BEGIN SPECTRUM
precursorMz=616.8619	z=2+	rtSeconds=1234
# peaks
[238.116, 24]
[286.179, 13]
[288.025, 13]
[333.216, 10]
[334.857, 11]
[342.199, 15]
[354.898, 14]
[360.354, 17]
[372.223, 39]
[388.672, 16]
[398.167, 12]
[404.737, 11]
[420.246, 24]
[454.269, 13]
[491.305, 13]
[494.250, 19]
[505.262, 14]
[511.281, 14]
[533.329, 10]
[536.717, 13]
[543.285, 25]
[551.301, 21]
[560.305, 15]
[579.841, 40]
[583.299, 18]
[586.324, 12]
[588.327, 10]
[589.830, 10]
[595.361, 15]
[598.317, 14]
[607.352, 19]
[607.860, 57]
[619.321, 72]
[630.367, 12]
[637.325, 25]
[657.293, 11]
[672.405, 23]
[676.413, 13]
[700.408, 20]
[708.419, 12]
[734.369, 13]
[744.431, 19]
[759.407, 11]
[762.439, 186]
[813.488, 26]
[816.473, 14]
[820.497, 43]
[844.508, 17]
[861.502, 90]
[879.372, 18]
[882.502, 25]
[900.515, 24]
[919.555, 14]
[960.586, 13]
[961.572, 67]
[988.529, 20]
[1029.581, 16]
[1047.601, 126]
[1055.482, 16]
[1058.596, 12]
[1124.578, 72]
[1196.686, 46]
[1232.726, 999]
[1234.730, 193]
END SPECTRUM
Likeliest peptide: K[Carbamidomethyl]SVVTGAISSVK (medium) or [Carbamidomethyl]-KSVVTGAISSVK (very low)
Localization is not certain.
Peaks accounted for, taking the likeliest candidate: y3 = 333.216 | y4 = 420.246 | y5 = 533.329 | y8 = 762.439 | y9 = 861.502 | y10 = 960.586 | y11 = 1047.601 | b3 = 372.223 | b7 = 700.408 | b8 = 813.488 | b9 = 900.515 | y8-H2O = 744.431 | y11-H2O = 1029.581 | b4-NH3 = 454.269 | b9-H2O = 882.502 | a7 = 672.405 | precursor-H2O 2+ = 607.860 | precursor = 1232.726 | internal SVV = 286.179

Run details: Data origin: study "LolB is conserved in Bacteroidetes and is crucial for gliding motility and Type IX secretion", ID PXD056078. The material is from Flavobacterium johnsoniae. Proteins were proteolysed with trypsin. The instrument used was timsTOF Pro.